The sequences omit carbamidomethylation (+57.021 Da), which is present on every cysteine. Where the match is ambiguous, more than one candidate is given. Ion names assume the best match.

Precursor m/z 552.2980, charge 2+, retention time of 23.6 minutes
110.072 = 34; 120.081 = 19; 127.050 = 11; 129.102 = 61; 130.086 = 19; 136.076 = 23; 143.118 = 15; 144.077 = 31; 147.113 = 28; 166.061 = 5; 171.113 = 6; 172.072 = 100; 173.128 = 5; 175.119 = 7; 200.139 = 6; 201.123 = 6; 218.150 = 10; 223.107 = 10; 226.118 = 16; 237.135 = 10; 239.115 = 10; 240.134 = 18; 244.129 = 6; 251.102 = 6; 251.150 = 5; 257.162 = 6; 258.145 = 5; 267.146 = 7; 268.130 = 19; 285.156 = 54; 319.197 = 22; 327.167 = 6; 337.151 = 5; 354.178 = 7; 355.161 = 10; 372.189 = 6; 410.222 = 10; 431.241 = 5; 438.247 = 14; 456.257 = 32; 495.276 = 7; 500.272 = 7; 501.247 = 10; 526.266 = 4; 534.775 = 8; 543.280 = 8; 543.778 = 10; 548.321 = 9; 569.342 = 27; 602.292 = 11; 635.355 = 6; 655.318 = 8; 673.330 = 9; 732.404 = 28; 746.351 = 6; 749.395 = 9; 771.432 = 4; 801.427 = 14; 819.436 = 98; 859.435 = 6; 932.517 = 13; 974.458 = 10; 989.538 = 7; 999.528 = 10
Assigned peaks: 110.07 is immonium H, 129.10 is y1-H2O, 130.09 is y1-NH3, 136.08 is immonium Y, 143.12 is internal GL-CO, 144.08 is a2, 147.11 is y1, 171.11 is internal GL, 172.07 is b2, 200.14 is y2-H2O, 201.12 is y2-NH3, 218.15 is y2, 223.11 is internal SY-CO, 239.12 is internal HT, 240.13 is internal GLS-H2O, 251.10 is internal SY, 251.15 is internal LH, 257.16 is a3, 258.15 is internal GLS, 267.15 is b3-H2O, 268.13 is b3-NH3, 285.16 is b3, 319.20 is y3, 354.18 is b4-H2O, 355.16 is b4-NH3, 372.19 is b4, 410.22 is y7++, 438.25 is y4-H2O, 456.26 is y4, 495.28 is y9++, 501.25 is internal SYLH, 543.78 is prec-NH3++, 569.34 is y5, 732.40 is y6, 801.43 is y7-H2O, 819.44 is y7, 932.52 is y8, 989.54 is y9
Hits: {"NGLSYLHTAK": "confident"}
Explained intensity: 79%; Protein: Fibrillin-2 (FBN2, P35556); Species: Homo sapiens; Precursor neutral mass: 1102.581 Da

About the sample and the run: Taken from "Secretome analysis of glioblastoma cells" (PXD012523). Organism(s): Homo sapiens. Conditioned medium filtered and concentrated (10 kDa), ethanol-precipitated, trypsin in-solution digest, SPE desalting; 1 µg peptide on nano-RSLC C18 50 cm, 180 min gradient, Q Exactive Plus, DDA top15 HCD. Experimental condition: strain: LN308 glioblastoma cell line; material: conditioned medium (secretome); medium: serum-free DMEM; extract: ethanol-precipitated proteins, tryptic digest. Proteins were proteolysed with trypsin. Ion dissociation was performed by HCD.